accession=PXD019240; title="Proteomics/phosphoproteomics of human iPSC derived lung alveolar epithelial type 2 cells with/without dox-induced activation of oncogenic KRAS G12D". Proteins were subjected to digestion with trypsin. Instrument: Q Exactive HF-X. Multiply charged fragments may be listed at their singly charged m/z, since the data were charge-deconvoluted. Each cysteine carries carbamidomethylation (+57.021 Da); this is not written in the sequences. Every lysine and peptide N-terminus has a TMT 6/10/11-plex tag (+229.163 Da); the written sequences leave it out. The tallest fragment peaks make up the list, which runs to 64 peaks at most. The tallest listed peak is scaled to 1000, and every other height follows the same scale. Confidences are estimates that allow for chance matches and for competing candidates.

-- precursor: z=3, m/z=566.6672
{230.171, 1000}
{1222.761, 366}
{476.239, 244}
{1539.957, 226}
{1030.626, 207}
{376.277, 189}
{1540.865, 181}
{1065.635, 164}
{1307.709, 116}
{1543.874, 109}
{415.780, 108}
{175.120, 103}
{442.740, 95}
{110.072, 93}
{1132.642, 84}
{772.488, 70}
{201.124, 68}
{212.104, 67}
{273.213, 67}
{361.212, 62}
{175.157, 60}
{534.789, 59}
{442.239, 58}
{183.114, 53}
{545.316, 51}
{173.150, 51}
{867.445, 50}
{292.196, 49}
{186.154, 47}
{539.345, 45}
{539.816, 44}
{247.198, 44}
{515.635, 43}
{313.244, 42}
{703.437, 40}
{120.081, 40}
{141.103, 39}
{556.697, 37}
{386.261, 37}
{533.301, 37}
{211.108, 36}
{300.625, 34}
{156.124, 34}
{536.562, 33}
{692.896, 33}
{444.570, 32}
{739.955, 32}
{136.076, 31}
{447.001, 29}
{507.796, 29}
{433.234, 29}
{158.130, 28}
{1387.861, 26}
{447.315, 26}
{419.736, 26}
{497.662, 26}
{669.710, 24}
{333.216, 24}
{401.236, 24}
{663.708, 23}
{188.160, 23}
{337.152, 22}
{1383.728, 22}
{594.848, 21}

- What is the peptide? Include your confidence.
  MDPTKQYK (prob. 0.90)

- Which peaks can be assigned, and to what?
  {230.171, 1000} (cleaved tag)
{1222.761, 366} (y6)
{476.239, 244} (b2)
{1539.957, 226} (?)
{1030.626, 207} (?)
{376.277, 189} (y1)
{1540.865, 181} (?)
{1065.635, 164} (?)
{1307.709, 116} (?)
{1543.874, 109} (?)
{415.780, 108} (?)
{175.120, 103} (?)
{442.740, 95} (?)
{110.072, 93} (?)
{1132.642, 84} (?)
{772.488, 70} (?)
{201.124, 68} (?)
{212.104, 67} (?)
{273.213, 67} (?)
{361.212, 62} (b1)
{175.157, 60} (?)
{534.789, 59} (?)
{442.239, 58} (?)
{183.114, 53} (?)
{545.316, 51} (?)
{173.150, 51} (?)
{867.445, 50} (?)
{292.196, 49} (?)
{186.154, 47} (?)
{539.345, 45} (y2)
{539.816, 44} (?)
{247.198, 44} (?)
{515.635, 43} (?)
{313.244, 42} (?)
{703.437, 40} (?)
{120.081, 40} (?)
{141.103, 39} (?)
{556.697, 37} (?)
{386.261, 37} (?)
{533.301, 37} (?)
{211.108, 36} (?)
{300.625, 34} (?)
{156.124, 34} (?)
{536.562, 33} (?)
{692.896, 33} (?)
{444.570, 32} (?)
{739.955, 32} (?)
{136.076, 31} (Imm-Y)
{447.001, 29} (?)
{507.796, 29} (?)
{433.234, 29} (?)
{158.130, 28} (?)
{1387.861, 26} (?)
{447.315, 26} (?)
{419.736, 26} (?)
{497.662, 26} (?)
{669.710, 24} (?)
{333.216, 24} (a1)
{401.236, 24} (?)
{663.708, 23} (?)
{188.160, 23} (?)
{337.152, 22} (?)
{1383.728, 22} (?)
{594.848, 21} (?)

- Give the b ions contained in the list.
  b1 and b2.

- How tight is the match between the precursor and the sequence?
  The deviation from the calculated m/z of 566.6670 is +0.4 ppm.

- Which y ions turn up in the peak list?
  y1, y2 and y6.